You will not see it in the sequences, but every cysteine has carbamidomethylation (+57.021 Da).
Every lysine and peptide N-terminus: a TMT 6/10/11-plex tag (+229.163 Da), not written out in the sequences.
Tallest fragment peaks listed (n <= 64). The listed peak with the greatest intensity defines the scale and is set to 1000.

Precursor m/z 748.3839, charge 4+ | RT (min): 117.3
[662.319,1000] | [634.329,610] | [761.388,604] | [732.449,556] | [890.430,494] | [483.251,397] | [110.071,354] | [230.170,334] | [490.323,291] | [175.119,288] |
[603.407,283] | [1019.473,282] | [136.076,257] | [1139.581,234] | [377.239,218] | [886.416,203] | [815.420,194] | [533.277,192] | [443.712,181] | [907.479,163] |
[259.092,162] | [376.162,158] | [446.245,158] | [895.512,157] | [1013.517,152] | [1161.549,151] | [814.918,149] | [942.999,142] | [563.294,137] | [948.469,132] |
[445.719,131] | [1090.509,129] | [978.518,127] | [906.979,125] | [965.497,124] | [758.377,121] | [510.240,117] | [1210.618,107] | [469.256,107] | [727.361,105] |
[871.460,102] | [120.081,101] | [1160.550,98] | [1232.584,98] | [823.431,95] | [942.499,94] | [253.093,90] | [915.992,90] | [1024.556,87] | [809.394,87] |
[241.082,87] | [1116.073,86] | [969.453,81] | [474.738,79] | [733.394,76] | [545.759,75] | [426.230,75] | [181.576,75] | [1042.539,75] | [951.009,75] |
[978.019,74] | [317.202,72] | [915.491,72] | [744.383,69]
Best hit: SESEVEEAAAIIAQRPDNPREFFR (almost certain, 99%)
Formula: C127[13C]4H205N36[15N]O43 | Precursor error: -1.1 ppm | Explained intensity: 60% | Bond coverage: 16 of 23 | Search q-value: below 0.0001 | Source protein: Drebrin (Dbn1, Q9QXS6) | Location: 272-295
Peaks accounted for:
[662.319,1000] = b4 | [634.329,610] = ? | [761.388,604] = b5 | [732.449,556] = ? | [890.430,494] = b6 | [483.251,397] = y7²⁺ | [110.071,354] = ? | [230.170,334] = tag ion | [490.323,291] = ? | [175.119,288] = y1 |
[603.407,283] = ? | [1019.473,282] = b7 | [136.076,257] = ? | [1139.581,234] = ? | [377.239,218] = ? | [886.416,203] = ? | [815.420,194] = y13-NH3²⁺ 13C | [533.277,192] = b3 | [443.712,181] = ? | [907.479,163] = b15²⁺ |
[259.092,162] = int EE | [376.162,158] = ? | [446.245,158] = b2 | [895.512,157] = ? | [1013.517,152] = b17²⁺ | [1161.549,151] = b9 | [814.918,149] = y13-NH3²⁺ | [942.999,142] = y16-NH3²⁺ 13C | [563.294,137] = ? | [948.469,132] = y7-NH3 |
[445.719,131] = ? | [1090.509,129] = b8 | [978.518,127] = y17-NH3²⁺ 13C | [906.979,125] = y15-NH3²⁺ | [965.497,124] = y7 | [758.377,121] = y12-NH3²⁺ | [510.240,117] = ? | [1210.618,107] = ? | [469.256,107] = y3 | [727.361,105] = ? |
[871.460,102] = y14-NH3²⁺ | [120.081,101] = immonium F | [1160.550,98] = y9-NH3 | [1232.584,98] = b10 | [823.431,95] = y13²⁺ | [942.499,94] = y16-NH3²⁺ | [253.093,90] = ? | [915.992,90] = y15²⁺ 13C | [1024.556,87] = ? | [809.394,87] = ? |
[241.082,87] = int EE-H2O | [1116.073,86] = ? | [969.453,81] = ? | [474.738,79] = y7-NH3²⁺ | [733.394,76] = a5 | [545.759,75] = ? | [426.230,75] = y6²⁺ | [181.576,75] = ? | [1042.539,75] = y18-NH3²⁺ | [951.009,75] = y16²⁺ |
[978.019,74] = y17-NH3²⁺ | [317.202,72] = b1 | [915.491,72] = y15²⁺ | [744.383,69] = ?

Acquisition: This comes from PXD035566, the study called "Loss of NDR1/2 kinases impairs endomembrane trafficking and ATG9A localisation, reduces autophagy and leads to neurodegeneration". The biological material was derived from Mus musculus. Experimental condition: strain: C57BL/6J background; material: hippocampus; time: postnatal day 20; extract: total proteome (phospho-enrichment flow-through), high-pH reversed-phase fraction; tmt mix: 5 control and 5 Ndr1/2 double knockout hippocampi; fraction: high-pH fraction 4. Peptides were produced with trypsin as the protease. The fragmentation method was HCD, and the measurements were made on Orbitrap Eclipse.